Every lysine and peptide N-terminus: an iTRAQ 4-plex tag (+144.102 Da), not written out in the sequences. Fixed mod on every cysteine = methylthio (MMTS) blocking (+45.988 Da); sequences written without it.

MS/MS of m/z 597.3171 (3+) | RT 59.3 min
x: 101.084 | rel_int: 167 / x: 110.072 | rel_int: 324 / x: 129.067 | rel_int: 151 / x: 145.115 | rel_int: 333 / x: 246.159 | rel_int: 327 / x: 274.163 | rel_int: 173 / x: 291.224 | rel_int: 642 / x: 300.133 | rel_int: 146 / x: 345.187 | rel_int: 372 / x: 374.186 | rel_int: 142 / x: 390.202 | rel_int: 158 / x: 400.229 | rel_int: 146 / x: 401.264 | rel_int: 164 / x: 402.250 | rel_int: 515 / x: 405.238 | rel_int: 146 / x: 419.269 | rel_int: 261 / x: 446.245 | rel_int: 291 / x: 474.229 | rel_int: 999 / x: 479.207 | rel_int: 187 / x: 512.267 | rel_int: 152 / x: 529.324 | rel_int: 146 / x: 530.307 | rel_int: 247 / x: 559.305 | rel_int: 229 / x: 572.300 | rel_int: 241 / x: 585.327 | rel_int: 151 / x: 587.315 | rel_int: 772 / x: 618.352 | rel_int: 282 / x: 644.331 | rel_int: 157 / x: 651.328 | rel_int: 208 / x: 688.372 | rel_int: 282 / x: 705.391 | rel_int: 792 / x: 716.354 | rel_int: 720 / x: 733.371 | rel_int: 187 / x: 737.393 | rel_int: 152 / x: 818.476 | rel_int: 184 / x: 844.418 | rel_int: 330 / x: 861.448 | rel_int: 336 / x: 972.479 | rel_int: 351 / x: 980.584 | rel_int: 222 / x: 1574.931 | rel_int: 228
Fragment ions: y2 +QK = 419.269, y3(2+) +Q = 274.163, y5 +SA = 705.391, y6 +I = 818.476, b2 +EA = 345.187, b3 +E = 474.229, b4 +L = 587.315, b5 +E = 716.354, b6 +Q = 844.418, b7 +Q = 972.479, y2-NH3 = 402.250, y3-NH3 = 530.307, y5-NH3 = 688.372, a1 = 246.159, a3 = 446.245
Top hit: EAELEQQISAQQK
ID confidence: 0.99
Alternative assignments: none found
Theoretical neutral mass: 1788.9461 Da; Error: -9.3 ppm; Cleavages seen: 9 of 12; Organism: Acidithiobacillus ferrooxidans; Residues the ladder does not order: E1-A2, S9-A10, Q12-K13

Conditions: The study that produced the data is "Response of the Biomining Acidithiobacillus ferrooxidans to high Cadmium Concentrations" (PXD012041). The biological source of the sample is Acidithiobacillus ferrooxidans ATCC 53993. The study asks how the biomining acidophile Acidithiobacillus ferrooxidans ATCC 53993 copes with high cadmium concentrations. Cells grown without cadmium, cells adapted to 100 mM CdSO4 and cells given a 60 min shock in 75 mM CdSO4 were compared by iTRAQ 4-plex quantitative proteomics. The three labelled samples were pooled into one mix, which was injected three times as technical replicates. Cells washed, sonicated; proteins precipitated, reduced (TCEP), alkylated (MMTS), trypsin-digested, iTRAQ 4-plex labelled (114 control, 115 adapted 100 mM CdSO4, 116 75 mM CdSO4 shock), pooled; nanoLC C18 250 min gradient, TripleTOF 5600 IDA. Sample details: strain: ATCC 53993; material: cells; itraq mix: control (114), adapted to 100 mM CdSO4 (115), 60 min shock in 75 mM CdSO4 (116). Proteolytic enzyme: trypsin. Measured on TripleTOF 5600.